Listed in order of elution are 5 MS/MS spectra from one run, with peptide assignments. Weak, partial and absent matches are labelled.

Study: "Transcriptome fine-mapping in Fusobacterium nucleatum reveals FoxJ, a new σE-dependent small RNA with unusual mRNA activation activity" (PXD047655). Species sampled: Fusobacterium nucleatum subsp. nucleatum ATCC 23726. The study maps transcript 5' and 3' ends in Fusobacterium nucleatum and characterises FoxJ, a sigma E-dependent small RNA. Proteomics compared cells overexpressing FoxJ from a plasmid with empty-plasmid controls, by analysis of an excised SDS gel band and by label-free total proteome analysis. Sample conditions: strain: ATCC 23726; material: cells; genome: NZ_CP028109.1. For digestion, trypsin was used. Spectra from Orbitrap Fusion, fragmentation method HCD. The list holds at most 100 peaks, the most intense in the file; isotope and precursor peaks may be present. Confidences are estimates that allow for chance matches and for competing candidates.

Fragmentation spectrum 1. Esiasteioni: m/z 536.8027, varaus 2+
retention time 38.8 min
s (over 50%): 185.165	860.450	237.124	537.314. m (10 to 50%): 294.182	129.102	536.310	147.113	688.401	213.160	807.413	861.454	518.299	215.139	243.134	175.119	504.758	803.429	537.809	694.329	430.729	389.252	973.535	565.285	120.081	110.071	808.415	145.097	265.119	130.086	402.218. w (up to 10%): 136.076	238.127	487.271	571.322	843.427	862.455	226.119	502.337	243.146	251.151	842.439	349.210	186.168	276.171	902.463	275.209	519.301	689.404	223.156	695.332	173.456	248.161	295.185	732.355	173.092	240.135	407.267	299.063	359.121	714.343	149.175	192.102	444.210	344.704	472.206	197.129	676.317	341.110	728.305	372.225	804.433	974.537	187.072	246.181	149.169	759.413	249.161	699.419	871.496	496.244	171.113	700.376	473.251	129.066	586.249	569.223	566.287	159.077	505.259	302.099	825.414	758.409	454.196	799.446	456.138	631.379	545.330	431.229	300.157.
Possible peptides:
1. VLGN(deam)GELNKK (almost certain, 99%)
What each peak is: 129.102 (y(1)-H2O); 130.086 (y(1)-NH3); 147.113 (y(1)); 185.165 (a(2)); 186.168 (a(2) isotope); 213.160 (b(2)); 275.209 (y(2)); 300.157 (int. GEL); 302.099 (int. N(deam)GE); 344.704 (y(6)^2+); 359.121 (int. GN(deam)GE); 372.225 (y(3)-NH3); 389.252 (y(3)); 402.218 (y(7)^2+); 430.729 (y(8)^2+); 431.229 (y(8)^2+ isotope); 487.271 (y(9)^2+); 502.337 (y(4)); 631.379 (y(5)); 688.401 (y(6)); 689.404 (y(6) isotope); 803.429 (y(7)); 804.433 (y(7) isotope); 842.439 (y(8)-H2O); 843.427 (y(8)-NH3); 860.450 (y(8)); 861.454 (y(8) isotope); 862.455 (y(8) 2nd isotope); 973.535 (y(9)); 974.537 (y(9) isotope)

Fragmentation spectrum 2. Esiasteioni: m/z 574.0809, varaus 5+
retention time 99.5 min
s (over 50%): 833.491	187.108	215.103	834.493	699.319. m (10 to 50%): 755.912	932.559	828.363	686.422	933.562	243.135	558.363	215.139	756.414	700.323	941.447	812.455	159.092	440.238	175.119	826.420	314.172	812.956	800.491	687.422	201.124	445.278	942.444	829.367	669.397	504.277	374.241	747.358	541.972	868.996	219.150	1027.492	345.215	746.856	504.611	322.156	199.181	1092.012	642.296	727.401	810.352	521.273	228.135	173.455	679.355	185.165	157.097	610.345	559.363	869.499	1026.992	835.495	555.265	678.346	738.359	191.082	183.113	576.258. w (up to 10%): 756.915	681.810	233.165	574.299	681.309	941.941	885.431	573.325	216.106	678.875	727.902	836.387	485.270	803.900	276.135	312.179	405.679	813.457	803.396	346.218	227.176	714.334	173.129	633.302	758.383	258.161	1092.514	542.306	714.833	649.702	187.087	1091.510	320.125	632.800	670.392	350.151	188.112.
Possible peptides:
1. GVLEVWEGLHRPC(cam)DLYLEGSDQHR with an M+1 precursor (highly likely, 90%)
What each peak is: 157.097 (b(2)); 159.092 (immonium W); 175.119 (y(1)); 312.179 (y(2)); 405.679 (y(7)-H2O^2+); 440.238 (y(3)); 555.265 (y(4)); 642.296 (y(5)); 681.309 (y(6)-H2O); 699.319 (y(6)); 700.323 (y(6) isotope); 758.383 (b(13)-H2O^2+); 810.352 (y(7)-H2O); 828.363 (y(7)); 829.367 (y(7) isotope); 941.447 (y(8)); 942.444 (y(8) isotope); 1026.992 (y(17)^2+); 1027.492 (y(17)^2+ isotope); 1091.510 (y(18)^2+); 1092.012 (y(18)^2+ isotope); 1092.514 (y(18)^2+ 2nd isotope)

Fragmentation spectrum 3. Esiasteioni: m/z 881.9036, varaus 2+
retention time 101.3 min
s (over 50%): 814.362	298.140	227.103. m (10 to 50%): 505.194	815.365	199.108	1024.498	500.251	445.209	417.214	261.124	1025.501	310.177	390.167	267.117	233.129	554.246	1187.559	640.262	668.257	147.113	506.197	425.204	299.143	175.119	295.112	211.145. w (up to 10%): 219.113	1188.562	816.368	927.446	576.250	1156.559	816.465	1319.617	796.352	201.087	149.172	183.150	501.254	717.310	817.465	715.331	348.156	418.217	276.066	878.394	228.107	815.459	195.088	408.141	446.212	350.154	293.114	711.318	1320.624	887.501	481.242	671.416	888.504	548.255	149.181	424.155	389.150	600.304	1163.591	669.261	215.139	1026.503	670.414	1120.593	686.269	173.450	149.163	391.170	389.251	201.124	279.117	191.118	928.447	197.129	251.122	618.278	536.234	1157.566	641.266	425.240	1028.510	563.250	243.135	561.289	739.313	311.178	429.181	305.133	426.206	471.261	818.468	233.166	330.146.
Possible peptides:
1. PEAFMYPLPYEDYK (almost certain, 99%)
What each peak is: 147.113 (y(1)); 183.150 (int. PL-CO); 191.118 (int. AF-CO); 199.108 (a(2)); 201.087 (int. EA); 211.145 (int. PL); 219.113 (int. AF); 227.103 (b(2)); 228.107 (b(2) isotope); 233.129 (int. YP-CO); 251.122 (int. FM-CO); 261.124 (int. YP); 267.117 (int. MY-CO); 279.117 (int. FM); 293.114 (int. YE); 295.112 (int. MY); 298.140 (b(3)); 299.143 (b(3) isotope); 310.177 (y(2)); 311.178 (y(2) isotope); 330.146 (int. EAF-H2O); 348.156 (int. EAF); 350.154 (int. AFM); 390.167 (int. PYE); 391.170 (int. PYE isotope); 408.141 (int. YED); 417.214 (a(4)); 418.217 (a(4) isotope); 425.204 (y(3)); 426.206 (y(3) isotope); 445.209 (b(4)); 446.212 (b(4) isotope); 471.261 (int. YPLP); 505.194 (int. PYED); 506.197 (int. PYED isotope); 536.234 (y(4)-H2O); 548.255 (a(5)); 554.246 (y(4)); 576.250 (b(5)); 600.304 (int. PLPYE); 668.257 (int. PYEDY); 669.261 (int. PYEDY isotope); 711.318 (a(6)); 715.331 (int. PLPYED); 717.310 (y(5)); 739.313 (b(6)); 796.352 (y(6)-H2O); 814.362 (y(6)); 815.365 (y(6) isotope); 816.368 (y(6) 2nd isotope); 927.446 (y(7)); 928.447 (y(7) isotope); 1024.498 (y(8)); 1025.501 (y(8) isotope); 1026.503 (y(8) 2nd isotope); 1187.559 (y(9)); 1188.562 (y(9) isotope)

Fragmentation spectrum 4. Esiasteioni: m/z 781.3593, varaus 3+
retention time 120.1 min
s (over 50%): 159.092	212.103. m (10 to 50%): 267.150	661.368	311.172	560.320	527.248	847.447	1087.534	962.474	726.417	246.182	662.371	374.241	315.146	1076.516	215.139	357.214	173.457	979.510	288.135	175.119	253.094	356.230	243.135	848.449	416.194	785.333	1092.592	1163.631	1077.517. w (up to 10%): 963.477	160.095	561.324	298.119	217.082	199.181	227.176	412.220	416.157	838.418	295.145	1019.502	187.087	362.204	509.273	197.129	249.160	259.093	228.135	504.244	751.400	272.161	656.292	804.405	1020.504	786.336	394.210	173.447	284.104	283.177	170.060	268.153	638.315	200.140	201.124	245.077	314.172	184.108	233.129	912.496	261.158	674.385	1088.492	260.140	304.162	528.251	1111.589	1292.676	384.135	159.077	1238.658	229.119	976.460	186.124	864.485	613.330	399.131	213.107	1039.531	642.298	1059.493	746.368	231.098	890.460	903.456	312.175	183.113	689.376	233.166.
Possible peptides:
1. FFPNVTDEEWNDWTWQVK with an M+1 precursor (about even, 50%)
2. FFPDVTDEQWNDWTWQVK with an M+1 precursor (about even, 40%)
What each peak is, assuming the first: 159.092 (immonium W); 160.095 (immonium W isotope); 246.182 (y(2)); 267.150 (a(2)); 268.153 (a(2) isotope); 295.145 (b(2)); 311.172 (int. PNV); 312.175 (int. PNV isotope); 356.230 (y(3)-H2O); 357.214 (y(3)-NH3); 374.241 (y(3)); 412.220 (int. PNVT); 416.157 (int. WND); 416.194 (int. TWQ); 527.248 (int. PNVTD); 528.251 (int. PNVTD isotope); 560.320 (y(4)); 561.324 (y(4) isotope); 656.292 (int. PNVTDE); 661.368 (y(5)); 662.371 (y(5) isotope); 847.447 (y(6)); 848.449 (y(6) isotope); 962.474 (y(7)); 963.477 (y(7) isotope); 1059.493 (y(8)-NH3); 1076.516 (y(8)); 1077.517 (y(8) isotope); 1088.492 (y(17)-H2O^2+)

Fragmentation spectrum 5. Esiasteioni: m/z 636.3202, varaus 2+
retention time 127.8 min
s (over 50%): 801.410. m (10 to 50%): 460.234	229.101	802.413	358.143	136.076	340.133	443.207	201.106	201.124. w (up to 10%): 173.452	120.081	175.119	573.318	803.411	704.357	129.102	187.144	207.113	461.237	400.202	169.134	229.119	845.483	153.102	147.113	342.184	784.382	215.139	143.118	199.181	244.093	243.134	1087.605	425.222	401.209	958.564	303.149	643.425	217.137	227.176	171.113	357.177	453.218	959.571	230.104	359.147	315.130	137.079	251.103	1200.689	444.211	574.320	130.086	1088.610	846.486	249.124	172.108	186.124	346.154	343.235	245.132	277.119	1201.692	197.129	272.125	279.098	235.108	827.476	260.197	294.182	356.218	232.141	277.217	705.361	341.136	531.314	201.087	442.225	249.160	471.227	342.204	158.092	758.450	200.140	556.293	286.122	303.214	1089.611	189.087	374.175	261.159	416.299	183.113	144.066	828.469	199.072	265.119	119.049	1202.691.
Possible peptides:
1. C(pyrocam)ITIPMIPMGR (more likely than not, 70%)
2. something unlisted (less likely, 30%)
What each peak is: 158.092 (y(1)-NH3); 175.119 (y(1)); 187.144 (int. IT-CO); 197.129 (int. IT-H2O); 215.139 (int. IT); 217.137 (int. MI-CO); 229.101 (a(2)); 230.104 (a(2) isotope); 232.141 (y(2)); 245.132 (int. MI); 286.122 (int. PMG); 340.133 (b(3)-H2O); 341.136 (b(3)-H2O isotope); 342.184 (int. IPM); 346.154 (y(3)-NH3); 358.143 (b(3)); 359.147 (b(3) isotope); 442.225 (y(4)-H2O); 443.207 (y(4)-NH3); 444.211 (y(4)-NH3 isotope); 453.218 (b(4)-H2O); 460.234 (y(4)); 461.237 (y(4) isotope); 471.227 (b(4)); 556.293 (y(5)-NH3); 573.318 (y(5)); 574.320 (y(5) isotope); 704.357 (y(6)); 705.361 (y(6) isotope); 784.382 (y(7)-NH3); 801.410 (y(7)); 802.413 (y(7) isotope); 803.411 (y(7) 2nd isotope)